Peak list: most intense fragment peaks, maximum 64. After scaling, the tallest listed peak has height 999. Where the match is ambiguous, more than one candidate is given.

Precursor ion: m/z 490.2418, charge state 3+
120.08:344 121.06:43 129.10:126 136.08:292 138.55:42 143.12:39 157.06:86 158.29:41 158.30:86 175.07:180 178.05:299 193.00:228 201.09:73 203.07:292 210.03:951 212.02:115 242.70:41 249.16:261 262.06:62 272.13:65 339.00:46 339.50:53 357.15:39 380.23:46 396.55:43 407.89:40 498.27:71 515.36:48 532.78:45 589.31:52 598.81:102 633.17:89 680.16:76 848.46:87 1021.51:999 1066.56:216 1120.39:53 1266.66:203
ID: SDAEAFSMDKVLR, high, 90%
Mods: none
Error: +0.5 ppm
Protein: Magnesium and cobalt efflux protein CorC (corC, P0AE80)
Species: Escherichia coli
Precursor neutral mass: 1467.704 Da
Identified fragments:
120.08 344 imm. F
121.06 43 none
129.10 126 none
136.08 292 none
138.55 42 none
143.12 39 none
157.06 86 none
158.29 41 none
158.30 86 none
175.07 180 a2
178.05 299 none
193.00 228 none
201.09 73 none
203.07 292 b2
210.03 951 none
212.02 115 none
242.70 41 none
249.16 261 none
262.06 62 none
272.13 65 none
339.00 46 none
339.50 53 none
357.15 39 none
380.23 46 none
396.55 43 none
407.89 40 none
498.27 71 y8++
515.36 48 y4
532.78 45 none
589.31 52 y10-H2O++
598.81 102 none
633.17 89 none
680.16 76 none
848.46 87 y7
1021.51 999 none
1066.56 216 y9
1120.39 53 none
1266.66 203 y11

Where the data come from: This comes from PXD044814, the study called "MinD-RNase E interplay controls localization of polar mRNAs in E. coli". The sample under study is from Escherichia coli. Sample details: strain: chi1488 (minicell-producing); material: minicells (cell poles); extract: anti-GFP pull-down of MS2-GFP-bound RNA, on-bead tryptic digest. Protease used: trypsin. Run on Q Exactive Plus. Processing: isotope clusters collapsed and converted to charge 1; other peaks left as measured.